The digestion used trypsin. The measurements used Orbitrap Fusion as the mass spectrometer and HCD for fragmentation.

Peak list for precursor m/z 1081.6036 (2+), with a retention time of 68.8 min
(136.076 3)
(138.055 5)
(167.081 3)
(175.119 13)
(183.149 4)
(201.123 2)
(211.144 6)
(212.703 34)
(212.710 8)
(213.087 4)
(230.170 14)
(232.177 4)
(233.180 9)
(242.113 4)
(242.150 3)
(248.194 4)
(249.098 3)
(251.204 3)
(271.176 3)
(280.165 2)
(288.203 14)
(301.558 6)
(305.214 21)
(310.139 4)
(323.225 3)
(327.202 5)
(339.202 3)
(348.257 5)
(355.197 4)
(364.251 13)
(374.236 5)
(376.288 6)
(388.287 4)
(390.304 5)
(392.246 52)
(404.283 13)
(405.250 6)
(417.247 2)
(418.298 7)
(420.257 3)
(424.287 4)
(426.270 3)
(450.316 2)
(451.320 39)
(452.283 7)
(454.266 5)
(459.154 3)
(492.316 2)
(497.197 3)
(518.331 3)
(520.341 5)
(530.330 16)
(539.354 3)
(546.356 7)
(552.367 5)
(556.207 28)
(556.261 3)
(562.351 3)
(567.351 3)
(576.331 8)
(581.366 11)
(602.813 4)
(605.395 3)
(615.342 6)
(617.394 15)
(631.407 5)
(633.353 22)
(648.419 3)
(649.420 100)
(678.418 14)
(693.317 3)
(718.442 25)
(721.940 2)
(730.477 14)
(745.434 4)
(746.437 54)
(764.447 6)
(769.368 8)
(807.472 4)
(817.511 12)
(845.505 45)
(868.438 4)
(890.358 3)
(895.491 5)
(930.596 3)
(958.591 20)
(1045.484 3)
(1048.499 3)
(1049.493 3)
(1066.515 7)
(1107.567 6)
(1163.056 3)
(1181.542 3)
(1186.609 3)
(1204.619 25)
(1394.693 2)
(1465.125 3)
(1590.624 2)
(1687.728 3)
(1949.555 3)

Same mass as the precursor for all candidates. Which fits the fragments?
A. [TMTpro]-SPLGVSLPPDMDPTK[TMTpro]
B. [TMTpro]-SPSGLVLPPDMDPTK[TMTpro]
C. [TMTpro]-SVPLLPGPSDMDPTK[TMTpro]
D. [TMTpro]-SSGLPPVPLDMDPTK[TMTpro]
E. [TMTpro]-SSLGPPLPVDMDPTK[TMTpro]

B = [TMTpro]-SPSGLVLPPDMDPTK[TMTpro].

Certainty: confident, 99%
Fragment annotation: 649.420 = y_3+ | 746.437 = b_5+ | 392.246 = b_1+ | 845.505 = b_6+ | 451.320 = y_1+ | 556.207 = internal PPDMD | 1204.619 = y_8+ | 718.442 = a_5+ | 633.353 = b_4+ | 305.214 = whole tag | 958.591 = b_7+ | 364.251 = a_1+ | 817.511 = a_6+ | 576.331 = b_3+ | 1107.567 = y_7+ | 211.144 = internal LP | 764.447 = y_4+ | 615.342 = b_4-H2O+ | 631.407 = y_3-H2O+ | 454.266 = internal PSGLV | 552.367 = y_2+ | 895.491 = y_5+ | 310.139 = internal PPD | 213.087 = internal PD | 242.113 = internal PSG | 355.197 = internal PSGL | 183.149 = internal LP-CO | 602.813 = y_8++ | 459.154 = internal PDMD | 1186.609 = y_8-H2O+ | 930.596 = a_7+ | 567.351 = internal PSGLVL